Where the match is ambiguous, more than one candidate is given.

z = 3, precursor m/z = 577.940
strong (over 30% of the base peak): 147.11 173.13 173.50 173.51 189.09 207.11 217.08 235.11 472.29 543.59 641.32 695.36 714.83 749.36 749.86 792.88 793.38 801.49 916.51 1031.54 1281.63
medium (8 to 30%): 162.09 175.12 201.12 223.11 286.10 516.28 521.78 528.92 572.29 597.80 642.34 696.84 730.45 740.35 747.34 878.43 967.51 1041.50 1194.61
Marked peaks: 147.11 -> y1; 730.45 -> y6; 801.49 -> y7; 916.51 -> y8; 1031.54 -> y9; 1194.61 -> y10; 597.80 -> y10++; 1281.63 -> y11; 641.32 -> y11++; 749.36 -> y13++; 792.88 -> y14++; 528.92 -> y14+++; 235.11 -> b2; 696.84 -> y12-H2O++; 740.35 -> y13-H2O++; 207.11 -> a2; 189.09 -> int SE-CO; 217.08 -> int SE; 749.86 -> y13++ M+1; 793.38 -> y14++ M+1
ID: FSSESYDDANDLLKK (99%)
Modified residues: none
Theoretical neutral mass: 1730.7999 Da
Bonds covered: 9 of 14
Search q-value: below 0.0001

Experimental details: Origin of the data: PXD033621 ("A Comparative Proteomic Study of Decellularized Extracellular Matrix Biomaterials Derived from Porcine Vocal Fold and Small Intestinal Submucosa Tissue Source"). The sample was obtained from Sus scrofa. Experimental condition: material: vocal fold; treatment: native (not decellularized). Peptides were produced with trypsin as the protease. Instrument for these spectra: Orbitrap Fusion.